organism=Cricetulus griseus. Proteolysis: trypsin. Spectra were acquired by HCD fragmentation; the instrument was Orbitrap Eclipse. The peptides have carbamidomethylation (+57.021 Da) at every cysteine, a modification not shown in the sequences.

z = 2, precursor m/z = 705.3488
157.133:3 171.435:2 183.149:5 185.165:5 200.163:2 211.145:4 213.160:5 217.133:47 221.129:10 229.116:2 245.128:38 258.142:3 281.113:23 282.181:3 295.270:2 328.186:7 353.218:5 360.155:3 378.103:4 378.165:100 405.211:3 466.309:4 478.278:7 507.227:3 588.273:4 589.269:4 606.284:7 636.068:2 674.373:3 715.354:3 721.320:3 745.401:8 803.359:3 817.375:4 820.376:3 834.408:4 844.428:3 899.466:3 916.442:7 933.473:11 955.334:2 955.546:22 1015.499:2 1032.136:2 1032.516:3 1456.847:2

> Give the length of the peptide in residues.
Peptide length = 13 residues.

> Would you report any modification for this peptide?
No, none to report.

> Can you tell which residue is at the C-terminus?
It is aspartate (D).

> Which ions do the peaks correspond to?
185.165	a2
213.160	b2
217.133	int PF-CO
229.116	int LD
245.128	int PF
281.113	y2
328.186	b3
360.155	y3-H2O
378.165	y3
405.211	int SFAV
715.354	b7
916.442	b9-NH3
933.473	b9
1015.499	b10-NH3

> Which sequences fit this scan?
VLDVSNSFAVPFD
Est. probability: 0.99
Lower-ranked matches: n/a

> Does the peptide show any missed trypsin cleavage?
None were missed.

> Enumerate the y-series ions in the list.
y2 and y3.

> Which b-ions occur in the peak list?
b2, b3, b7 and b9.